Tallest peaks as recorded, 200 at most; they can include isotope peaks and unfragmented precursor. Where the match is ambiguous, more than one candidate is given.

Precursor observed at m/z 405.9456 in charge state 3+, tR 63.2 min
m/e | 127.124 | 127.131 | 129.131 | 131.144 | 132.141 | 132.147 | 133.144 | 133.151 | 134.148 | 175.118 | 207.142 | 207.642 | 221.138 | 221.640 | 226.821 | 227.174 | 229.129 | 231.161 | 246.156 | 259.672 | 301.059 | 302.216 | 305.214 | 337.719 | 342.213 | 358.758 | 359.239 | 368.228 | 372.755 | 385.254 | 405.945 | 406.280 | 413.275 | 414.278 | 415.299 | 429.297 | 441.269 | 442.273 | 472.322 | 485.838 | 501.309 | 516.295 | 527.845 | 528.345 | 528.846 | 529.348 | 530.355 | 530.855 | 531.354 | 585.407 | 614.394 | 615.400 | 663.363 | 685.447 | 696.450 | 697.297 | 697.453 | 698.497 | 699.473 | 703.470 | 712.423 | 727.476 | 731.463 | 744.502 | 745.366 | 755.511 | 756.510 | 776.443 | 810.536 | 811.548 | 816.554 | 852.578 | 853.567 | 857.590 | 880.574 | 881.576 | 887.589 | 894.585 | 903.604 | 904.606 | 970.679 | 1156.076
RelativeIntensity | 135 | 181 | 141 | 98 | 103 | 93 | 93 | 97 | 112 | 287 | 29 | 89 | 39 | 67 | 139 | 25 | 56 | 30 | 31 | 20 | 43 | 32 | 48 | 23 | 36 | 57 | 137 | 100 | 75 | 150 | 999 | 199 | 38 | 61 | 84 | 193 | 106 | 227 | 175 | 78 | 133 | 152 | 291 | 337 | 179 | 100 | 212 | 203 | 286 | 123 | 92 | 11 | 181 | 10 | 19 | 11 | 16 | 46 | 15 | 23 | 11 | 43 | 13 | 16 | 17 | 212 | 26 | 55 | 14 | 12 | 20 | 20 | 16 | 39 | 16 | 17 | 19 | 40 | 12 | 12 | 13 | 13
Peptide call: (+304.21)-RGLLILAR - firm
Modified residues: a TMTpro tag on the N-terminus
Calculated mass: 1214.8148 Da
Mass error: +0.2 ppm
Matched intensity: 53%
Cleavages seen: 7 of 7
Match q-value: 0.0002
Protein match: Probable O-linked GlcNAc transferase (Bd3840, Q6MGT2)
Observed mass: 1214.815 Da
Peak labels:
175.118 → y1
246.156 → y2
359.239 → y3
472.322 → y4
585.407 → y5
698.497 → y6
755.511 → y7
231.161 → b1++
259.672 → b2++
744.502 → b4
372.755 → b4++
857.590 → b5
429.297 → b5++
970.679 → b6
485.838 → b6++
229.129 → y2-NH3
342.213 → y3-NH3
501.309 → b2-NH3
614.394 → b3-NH3
727.476 → b4-NH3
405.945 → precursor+++
305.214 → cleaved tag
127.124 → tag reporter
127.131 → tag reporter
129.131 → tag reporter
131.144 → tag reporter
132.141 → tag reporter
132.147 → tag reporter
133.144 → tag reporter
133.151 → tag reporter
134.148 → tag reporter
406.280 → precursor+++ isotope
615.400 → b3-NH3 isotope
756.510 → y7 isotope
Another precursor seems to contribute: (+304.21)-HLFMPIR (3+, m/z 406.58): y3 385.254, y4 516.295, y5 663.363, y6 776.443

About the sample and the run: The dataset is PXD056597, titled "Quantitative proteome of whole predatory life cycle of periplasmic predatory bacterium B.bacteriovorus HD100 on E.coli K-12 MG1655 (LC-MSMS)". Taxon: Bdellovibrio bacteriovorus HD100. The sample: strain: HD100 and K-12 MG1655; material: cell pellet; genotype: wild type; medium: Ca/HEPES buffer. Enzyme used for proteolysis: trypsin. Spectra from Orbitrap Fusion Lumos.